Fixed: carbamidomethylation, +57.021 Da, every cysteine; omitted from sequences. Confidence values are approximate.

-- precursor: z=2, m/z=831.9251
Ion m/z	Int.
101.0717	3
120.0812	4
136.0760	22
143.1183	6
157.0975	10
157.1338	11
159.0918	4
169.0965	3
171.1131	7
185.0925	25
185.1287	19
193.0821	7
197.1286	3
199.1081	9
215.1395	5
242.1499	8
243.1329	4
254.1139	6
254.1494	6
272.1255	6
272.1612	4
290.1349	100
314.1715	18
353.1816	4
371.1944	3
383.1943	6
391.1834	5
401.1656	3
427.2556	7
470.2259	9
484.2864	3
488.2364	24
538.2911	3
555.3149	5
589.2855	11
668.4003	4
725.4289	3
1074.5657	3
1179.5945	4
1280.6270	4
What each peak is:
mz,ion
193.0821,y2 +SS
290.1349,y3 +P
391.1834,y4 +T
488.2364,y5 +P
589.2855,y6 +T
185.1287,b2 +AL
314.1715,b3 +E
427.2556,b4 +I
555.3149,b5 +Q
668.4003,b6 +L
1074.5657,b9 +GWY
272.1255,y3-H2O
470.2259,y5-H2O
538.2911,b5-NH3
157.1338,a2
143.1183,LG-CO internal
157.0975,PS-CO internal
171.1131,LG internal
185.0925,PS internal
199.1081,TP internal
215.1395,LE-CO internal
242.1499,IQ internal
243.1329,LE internal
353.1816,EIQ-H2O internal
371.1944,EIQ internal
383.1943,PTPS internal
101.0717,immonium Q
136.0760,immonium Y
159.0918,immonium W
Ranking:
  ALEIQLGWYTPTPSS	high
Bond coverage: 10 of 14 | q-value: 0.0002 | Protein: Small ribosomal subunit protein bS20c (AXG93_1881s1280, A0A176W485) | Protein positions: 169-183 | Organism: Marchantia polymorpha | Observed mass: 1661.836 Da | Order not fixed by the main ion series: A1-L2, G7-Y9

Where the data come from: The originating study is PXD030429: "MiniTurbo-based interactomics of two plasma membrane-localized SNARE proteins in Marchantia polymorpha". Biological source: Marchantia polymorpha. Digested with trypsin. Acquisition details: instrument Q Exactive, fragmentation HCD.